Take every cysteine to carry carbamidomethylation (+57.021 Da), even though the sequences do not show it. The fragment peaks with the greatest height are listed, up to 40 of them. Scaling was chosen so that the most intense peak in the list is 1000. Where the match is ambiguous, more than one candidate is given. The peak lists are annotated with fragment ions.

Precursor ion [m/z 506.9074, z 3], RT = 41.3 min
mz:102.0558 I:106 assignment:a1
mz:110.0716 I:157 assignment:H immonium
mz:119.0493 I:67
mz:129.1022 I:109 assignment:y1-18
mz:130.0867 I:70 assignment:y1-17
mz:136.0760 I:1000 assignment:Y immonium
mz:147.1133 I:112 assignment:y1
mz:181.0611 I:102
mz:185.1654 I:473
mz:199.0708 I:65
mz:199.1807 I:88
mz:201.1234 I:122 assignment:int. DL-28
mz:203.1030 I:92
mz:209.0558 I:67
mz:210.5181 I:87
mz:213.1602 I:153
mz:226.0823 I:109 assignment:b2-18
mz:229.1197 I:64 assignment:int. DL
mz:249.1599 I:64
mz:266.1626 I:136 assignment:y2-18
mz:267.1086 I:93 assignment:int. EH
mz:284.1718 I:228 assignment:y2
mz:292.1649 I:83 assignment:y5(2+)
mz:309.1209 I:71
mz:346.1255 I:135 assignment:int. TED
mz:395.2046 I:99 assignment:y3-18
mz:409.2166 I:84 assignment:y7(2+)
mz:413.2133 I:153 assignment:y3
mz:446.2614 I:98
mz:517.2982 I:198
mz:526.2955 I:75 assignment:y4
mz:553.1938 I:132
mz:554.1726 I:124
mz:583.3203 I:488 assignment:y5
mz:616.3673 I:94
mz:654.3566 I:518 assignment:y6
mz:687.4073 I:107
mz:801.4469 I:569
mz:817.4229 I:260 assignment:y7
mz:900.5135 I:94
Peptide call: ENTEDLYAGIEHK
Chance of being right: 99%
PTMs: none; Molecular formula: C65H99N17O25; Share of listed intensity explained: 60%; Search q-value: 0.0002; Protein's organism: Clostridioides difficile

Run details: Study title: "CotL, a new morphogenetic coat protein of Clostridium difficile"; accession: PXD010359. Species of origin: Clostridioides difficile 630. Enzyme used for proteolysis: trypsin. Which instrument and fragmentation? Q Exactive HF and HCD.